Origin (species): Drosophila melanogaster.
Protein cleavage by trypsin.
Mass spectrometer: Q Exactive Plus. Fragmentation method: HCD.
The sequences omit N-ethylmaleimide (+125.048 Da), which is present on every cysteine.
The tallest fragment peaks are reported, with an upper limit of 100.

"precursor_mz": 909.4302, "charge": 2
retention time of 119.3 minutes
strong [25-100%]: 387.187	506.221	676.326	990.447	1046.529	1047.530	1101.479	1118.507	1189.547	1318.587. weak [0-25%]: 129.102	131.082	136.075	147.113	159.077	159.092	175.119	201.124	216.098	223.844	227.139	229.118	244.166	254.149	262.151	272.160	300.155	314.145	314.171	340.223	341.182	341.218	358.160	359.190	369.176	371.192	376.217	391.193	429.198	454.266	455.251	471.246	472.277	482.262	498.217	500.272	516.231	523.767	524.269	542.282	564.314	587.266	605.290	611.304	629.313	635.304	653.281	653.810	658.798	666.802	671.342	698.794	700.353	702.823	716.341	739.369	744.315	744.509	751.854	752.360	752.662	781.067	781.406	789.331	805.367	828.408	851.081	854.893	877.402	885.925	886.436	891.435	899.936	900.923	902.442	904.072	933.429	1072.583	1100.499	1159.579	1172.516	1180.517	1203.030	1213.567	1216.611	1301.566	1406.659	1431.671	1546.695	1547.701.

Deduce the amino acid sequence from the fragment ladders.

For the precursor at m/z 909.4302 in charge state 2+, the neutral mass is 1816.846 Da.

y ions, from the C-terminus, starting at water plus a proton (19.018):
y1 175.119: +156.101 = R
y2 262.151: +87.032 = S
y3 391.193: +129.042 = E
y4 506.221: +115.028 = D
y5 605.290: +99.069 = V
y6 676.326: +71.036 = A
y7 805.367: +129.041 = E
y8 933.429: +128.062 = Q
y9 990.447: +57.018 = G
y10 1118.507: +128.060 = Q
y11 1189.547: +71.040 = A
y12 1318.587: +129.040 = E
y13 1431.671: +113.084 = L/I
y14 1546.695: +115.024 = D
MH+ exceeds the last y ion by 271.16, corresponding to residues not identified by this step

From the N-terminus, the b series, with one proton (1.007) as its origin:
b2 159.077: +158.070 = a gap consistent with A + S, or G + T
b3 272.160: +113.083 = L/I
b4 387.187: +115.027 = D
b5 500.272: +113.085 = L/I
b6 629.313: +129.041 = E
b7 700.353: +71.040 = A
b8 828.408: +128.055 = Q
b? 1213.567: +385.159 = residues not identified by this step

Reading, N- to C-terminus: <gap 158.070>LDLEAQGQEAVDESR (unresolved stretches are given as masses). L stands for leucine or isoleucine, which have the same mass.

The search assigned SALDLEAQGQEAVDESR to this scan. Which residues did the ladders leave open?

The gap of 158.070 is SA, calculated 158.069.
The peptide's calculated mass is 1816.844 Da.

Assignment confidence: near certain, 99%
Annotation: a2 131.08, b2 159.08, y1 175.12, internal-LD-CO 201.12, internal-LD 229.12, a3 244.17, b3-H2O 254.15, y2 262.15, b3 272.16, internal-ALD 300.16, internal-QGQ 314.15, internal-LEA 314.17, internal-DLE 358.16, a4 359.19, b4-H2O 369.18, b4 387.19, y3 391.19, internal-DLEA 429.20, internal-LDLE 471.25, a5 472.28, b5-H2O 482.26, b5 500.27, y4 506.22, y5 605.29, b6-H2O 611.30, b6 629.31, y6 676.33, b7 700.35, y13^2+ 716.34, y7 805.37, b8 828.41, precursor-NH3^2+ 900.92, y8 933.43, y9 990.45, y10-H2O 1100.50, y10-NH3 1101.48, y10 1118.51, y11-NH3 1172.52, y11 1189.55, b12 1213.57, y12-NH3 1301.57, y12 1318.59, y13 1431.67, y14 1546.70, y14 isotope 1547.70